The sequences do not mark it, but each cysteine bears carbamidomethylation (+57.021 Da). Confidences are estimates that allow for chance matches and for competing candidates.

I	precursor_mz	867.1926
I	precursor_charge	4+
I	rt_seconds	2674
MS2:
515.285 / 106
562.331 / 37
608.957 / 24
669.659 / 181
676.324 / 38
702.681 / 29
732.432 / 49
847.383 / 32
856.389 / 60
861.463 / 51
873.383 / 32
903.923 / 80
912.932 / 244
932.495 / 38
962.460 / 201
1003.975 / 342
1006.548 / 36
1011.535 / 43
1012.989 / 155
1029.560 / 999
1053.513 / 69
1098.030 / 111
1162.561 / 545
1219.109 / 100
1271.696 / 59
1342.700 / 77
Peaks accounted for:
* 562.331 = y6
* 732.432 = y8 +GL
* 861.463 = y9 +E
* 932.495 = y10 +A
* 1029.560 = y11 +P
* 515.285 = y11 2+
* 1271.696 = y13 +EI
* 873.383 = b7
* 856.389 = b14 2+
* 912.932 = b15 2+ +L
* 608.957 = b15 3+
* 962.460 = b16 2+ +V
* 1012.989 = b17 2+ +T
* 1098.030 = b19 2+ +VA
* 1162.561 = b20 2+ +E
* 1219.109 = b21 2+ +I
* 847.383 = b14-H2O 2+
* 903.923 = b15-H2O 2+
* 1003.975 = b17-H2O 2+
* 1053.513 = b18-H2O 2+
Interpretation: KRNDDEDAKEEFFSLVTVAEIPAEGLSGLGTK
Assignment confidence: probable
Could also be: none close
PTMs: none
Molecular formula: C151H241N39O54
Calculated mass: 3464.7311 Da
Cleavages seen: 12 of 31
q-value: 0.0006
Order taken from the database: K1-D7, A8-S14, V18-A19, G25-L26, S27-K32

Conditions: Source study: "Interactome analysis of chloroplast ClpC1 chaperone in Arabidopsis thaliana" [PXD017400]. The sample under study is from Arabidopsis thaliana. Sample conditions: material: rosette leaf, StrepTactin affinity eluate. enzyme=trypsin. The instrument in this experiment was Q Exactive.